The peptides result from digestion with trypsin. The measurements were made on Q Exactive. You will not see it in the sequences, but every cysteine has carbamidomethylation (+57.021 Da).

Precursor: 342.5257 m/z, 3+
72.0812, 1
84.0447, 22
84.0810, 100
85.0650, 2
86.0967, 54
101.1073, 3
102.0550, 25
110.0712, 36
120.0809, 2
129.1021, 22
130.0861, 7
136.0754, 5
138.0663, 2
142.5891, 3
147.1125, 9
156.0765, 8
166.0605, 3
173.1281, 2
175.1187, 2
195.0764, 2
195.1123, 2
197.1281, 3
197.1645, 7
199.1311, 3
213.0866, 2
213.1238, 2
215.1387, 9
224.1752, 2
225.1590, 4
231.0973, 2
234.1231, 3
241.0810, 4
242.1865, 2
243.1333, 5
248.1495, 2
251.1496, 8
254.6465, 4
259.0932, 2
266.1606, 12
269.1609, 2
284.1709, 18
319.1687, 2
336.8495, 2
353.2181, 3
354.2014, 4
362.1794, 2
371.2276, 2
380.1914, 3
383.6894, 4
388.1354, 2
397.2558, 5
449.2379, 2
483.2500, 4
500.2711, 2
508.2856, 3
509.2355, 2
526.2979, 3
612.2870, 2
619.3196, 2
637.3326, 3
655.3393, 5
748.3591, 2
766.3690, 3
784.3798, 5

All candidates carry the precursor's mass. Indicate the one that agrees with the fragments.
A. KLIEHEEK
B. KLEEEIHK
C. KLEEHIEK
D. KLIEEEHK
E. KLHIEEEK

The answer is B, KLEEEIHK.

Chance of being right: 98%
Ion assignments: imm(E-H2O) 84.0447 | imm(K-NH3) 84.0810 | imm(L/I) 86.0967 | a1 101.1073 | imm(E) 102.0550 | imm(H) 110.0712 | y1-H2O 129.1021 | y1-NH3 130.0861 | y2^2 142.5891 | y1 147.1125 | y3^2 199.1311 | int(LE-CO) 215.1387 | b2-H2O 224.1752 | b2-NH3 225.1590 | int(EE-CO) 231.0973 | int(EE-H2O) 241.0810 | b2 242.1865 | int(LE) 243.1333 | int(IH) 251.1496 | y4-H2O^2 254.6465 | int(EE) 259.0932 | y2-H2O 266.1606 | y2 284.1709 | y5-H2O^2 319.1687 | precursor-NH3^3 336.8495 | b3-H2O 353.2181 | b3-NH3 354.2014 | int(EIH-H2O) 362.1794 | b3 371.2276 | int(EIH) 380.1914 | y6-H2O^2 383.6894 | int(EEE) 388.1354 | y3 397.2558 | y7^2 449.2379 | b4 500.2711 | y4-H2O 508.2856 | int(EEIH) 509.2355 | y4 526.2979 | b5-NH3 612.2870 | y5-H2O 637.3326 | y5 655.3393 | y6-H2O 766.3690 | y6 784.3798